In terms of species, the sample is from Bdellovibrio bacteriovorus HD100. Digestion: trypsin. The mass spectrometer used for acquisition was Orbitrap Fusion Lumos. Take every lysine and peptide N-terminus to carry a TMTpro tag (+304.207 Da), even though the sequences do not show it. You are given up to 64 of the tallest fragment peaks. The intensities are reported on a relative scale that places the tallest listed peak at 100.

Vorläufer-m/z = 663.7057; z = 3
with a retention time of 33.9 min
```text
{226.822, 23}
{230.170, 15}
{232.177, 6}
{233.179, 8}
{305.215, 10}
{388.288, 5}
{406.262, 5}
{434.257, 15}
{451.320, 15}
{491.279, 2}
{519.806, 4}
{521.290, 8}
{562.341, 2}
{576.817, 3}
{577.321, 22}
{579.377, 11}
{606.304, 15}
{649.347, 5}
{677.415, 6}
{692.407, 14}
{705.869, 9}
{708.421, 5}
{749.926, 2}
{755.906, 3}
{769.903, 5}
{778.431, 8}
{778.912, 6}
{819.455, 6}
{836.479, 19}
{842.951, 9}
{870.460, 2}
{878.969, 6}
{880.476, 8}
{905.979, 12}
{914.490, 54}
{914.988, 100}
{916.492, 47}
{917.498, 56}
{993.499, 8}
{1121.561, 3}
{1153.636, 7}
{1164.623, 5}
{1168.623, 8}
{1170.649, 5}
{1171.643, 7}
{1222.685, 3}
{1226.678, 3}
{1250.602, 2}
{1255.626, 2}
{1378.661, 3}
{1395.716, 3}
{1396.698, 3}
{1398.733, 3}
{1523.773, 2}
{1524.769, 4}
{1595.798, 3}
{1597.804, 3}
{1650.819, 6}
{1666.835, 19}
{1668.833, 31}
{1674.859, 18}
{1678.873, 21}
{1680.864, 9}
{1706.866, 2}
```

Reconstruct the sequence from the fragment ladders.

For precursor m/z 663.7057 and charge 3+: neutral mass 1988.095 Da.

y ladder, read from the C-terminal end, beginning with water plus a proton (19.018):
y1 451.320: +432.302 = K(+304.21)
y2 579.377: +128.057 = Q
y3 708.421: +129.044 = E
y4 836.479: +128.058 = Q
Mass difference, last y ion to MH+: 1152.62 = a stretch of undetermined residues

Starting from a proton (1.007), the b series reads from the N-terminus:
b1 434.257: +433.250 = E with the terminal +304.21
b2 491.279: +57.022 = G
b3 606.304: +115.025 = D
b5 1153.636: +547.332 = tentatively D + K(+304.21), order unknown

What the steps support is EGD<gap 547.332>QEQK; they leave the rest open.

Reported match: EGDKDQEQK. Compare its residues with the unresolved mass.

Gap 547.332 -> K[TMTpro]D (547.329)
Its calculated mass is 1988.100 Da, and the precursor gives 1988.095.

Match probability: 99%
Peak identities: whole tag (305.215) | a1 (406.262) | b1 (434.257) | y1 (451.320) | b2 (491.279) | b4^2 (519.806) | b5^2 (577.321) | y2 (579.377) | b3 (606.304) | y6^2 (692.407) | b7^2 (705.869) | y3 (708.421) | y7^2 (749.926) | b8^2 (769.903) | y8^2 (778.431) | y4-NH3 (819.455) | y4 (836.479) | b5 (1153.636)